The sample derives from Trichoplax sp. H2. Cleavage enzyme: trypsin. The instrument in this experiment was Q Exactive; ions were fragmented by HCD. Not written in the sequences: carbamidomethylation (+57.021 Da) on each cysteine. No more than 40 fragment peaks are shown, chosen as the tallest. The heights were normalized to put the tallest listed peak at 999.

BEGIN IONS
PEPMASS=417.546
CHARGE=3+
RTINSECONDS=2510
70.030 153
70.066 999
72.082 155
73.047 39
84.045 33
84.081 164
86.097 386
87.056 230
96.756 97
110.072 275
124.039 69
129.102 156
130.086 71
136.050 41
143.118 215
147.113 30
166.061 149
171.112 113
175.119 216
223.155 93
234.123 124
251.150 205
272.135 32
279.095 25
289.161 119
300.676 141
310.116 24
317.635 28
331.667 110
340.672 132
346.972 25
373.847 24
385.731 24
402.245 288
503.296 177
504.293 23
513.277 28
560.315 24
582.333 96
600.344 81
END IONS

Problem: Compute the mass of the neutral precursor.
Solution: 1249.616 Da, which is the difference m/z − 1.00728 multiplied by 3.

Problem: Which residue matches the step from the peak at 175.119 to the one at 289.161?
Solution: The step is 114.042; asparagine (N) has residue mass 114.043 and matches it.

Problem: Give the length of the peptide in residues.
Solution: Residues: 11.

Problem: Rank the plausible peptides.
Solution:
#1 IHGDNNPTINR (prob. 99%)

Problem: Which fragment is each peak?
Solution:
y1 175.119
y2 289.161
y3 402.245
y4 503.296
y5 600.344
y5++ 300.676
b2 251.150
y2-NH3 272.135
y5-H2O 582.333
b6-NH3++ 317.635
a2 223.155
internal-HGD 310.116
immonium P 70.066
immonium L/I 86.097
immonium N 87.056
immonium H 110.072

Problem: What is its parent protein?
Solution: Ras-related protein Rab-43 (TRIADDRAFT_24368, B3RUU3, Trichoplax adhaerens), residues 185 to 195.

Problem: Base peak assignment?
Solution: The signal at m/z 70.066 is annotated immonium P: the immonium ion of proline.